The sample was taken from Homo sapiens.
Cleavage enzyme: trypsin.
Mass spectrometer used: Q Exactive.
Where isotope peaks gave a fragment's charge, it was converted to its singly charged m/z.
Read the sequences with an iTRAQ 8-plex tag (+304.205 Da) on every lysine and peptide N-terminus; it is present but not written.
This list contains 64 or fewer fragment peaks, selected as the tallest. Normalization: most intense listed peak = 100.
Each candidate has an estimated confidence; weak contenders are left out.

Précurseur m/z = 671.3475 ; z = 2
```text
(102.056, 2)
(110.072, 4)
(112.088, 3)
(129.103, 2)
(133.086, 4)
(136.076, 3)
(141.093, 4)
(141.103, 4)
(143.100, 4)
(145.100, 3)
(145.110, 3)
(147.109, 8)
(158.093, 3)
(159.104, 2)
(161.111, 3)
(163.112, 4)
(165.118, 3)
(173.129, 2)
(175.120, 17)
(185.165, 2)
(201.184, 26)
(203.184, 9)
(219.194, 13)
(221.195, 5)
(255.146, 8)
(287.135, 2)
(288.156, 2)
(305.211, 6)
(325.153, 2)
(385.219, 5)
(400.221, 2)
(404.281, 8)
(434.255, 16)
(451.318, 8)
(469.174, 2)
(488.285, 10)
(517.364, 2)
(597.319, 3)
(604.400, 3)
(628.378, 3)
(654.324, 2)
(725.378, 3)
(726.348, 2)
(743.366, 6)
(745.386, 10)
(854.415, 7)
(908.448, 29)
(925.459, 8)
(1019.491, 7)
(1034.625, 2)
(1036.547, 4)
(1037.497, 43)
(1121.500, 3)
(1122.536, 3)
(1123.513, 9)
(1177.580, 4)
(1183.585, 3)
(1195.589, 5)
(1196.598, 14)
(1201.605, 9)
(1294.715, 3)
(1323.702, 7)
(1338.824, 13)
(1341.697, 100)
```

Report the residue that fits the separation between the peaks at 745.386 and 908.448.
Observed difference: 163.062. Matching residue: tyrosine (Y). Residue mass: 163.063.

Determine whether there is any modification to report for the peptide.
No reportable modification.

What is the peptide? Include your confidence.
EYGAEALER
Probability correct: 99%
Not ruled out: none

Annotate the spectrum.
102.06: Imm-E; 112.09: Imm-R-NH3; 136.08: Imm-Y; 158.09: y1-NH3; 175.12: y1; 287.14: y2-NH3; 305.21: whole tag; 400.22: y3-NH3; 434.26: b1; 488.29: y4; 597.32: b2; 725.38: b4; 745.39: y7; 854.42: b5; 908.45: y8; 925.46: b6; 1341.70: precursor

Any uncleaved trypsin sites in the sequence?
No site was missed.